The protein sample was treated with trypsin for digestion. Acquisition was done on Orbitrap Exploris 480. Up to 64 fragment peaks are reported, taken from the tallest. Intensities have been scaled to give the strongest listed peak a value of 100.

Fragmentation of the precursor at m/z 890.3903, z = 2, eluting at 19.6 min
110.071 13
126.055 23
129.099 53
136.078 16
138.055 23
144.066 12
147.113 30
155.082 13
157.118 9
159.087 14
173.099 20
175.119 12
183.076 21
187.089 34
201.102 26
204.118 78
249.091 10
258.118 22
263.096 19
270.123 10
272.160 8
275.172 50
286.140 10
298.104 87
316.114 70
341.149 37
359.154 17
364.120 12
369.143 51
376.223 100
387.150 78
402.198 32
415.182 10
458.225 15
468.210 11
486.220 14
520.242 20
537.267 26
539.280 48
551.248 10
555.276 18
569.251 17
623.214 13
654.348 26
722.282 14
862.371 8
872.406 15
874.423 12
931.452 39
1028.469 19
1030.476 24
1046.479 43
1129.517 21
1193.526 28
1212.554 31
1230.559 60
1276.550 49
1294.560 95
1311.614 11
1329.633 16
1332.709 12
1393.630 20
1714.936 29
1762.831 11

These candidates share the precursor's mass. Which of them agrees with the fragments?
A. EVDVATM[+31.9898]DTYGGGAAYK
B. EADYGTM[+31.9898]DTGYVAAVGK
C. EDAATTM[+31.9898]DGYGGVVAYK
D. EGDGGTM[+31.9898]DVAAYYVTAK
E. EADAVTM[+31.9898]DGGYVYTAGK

E

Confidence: 0.90
Identified fragments: 136.078 imm. Y, 147.113 y1+, 183.076 b2-H2O+, 272.160 internal-AVT, 275.172 y3+, 286.140 internal-DAV, 298.104 b3-H2O+, 316.114 b3+, 359.154 a4+, 369.143 b4-H2O+, 376.223 y4+, 387.150 b4+, 458.225 y9++, 468.210 b5-H2O+, 486.220 b5+, 539.280 y5+, 569.251 b6-H2O+, 1030.476 y10+, 1193.526 y11+, 1276.550 y12-H2O+, 1294.560 y12+, 1393.630 y13+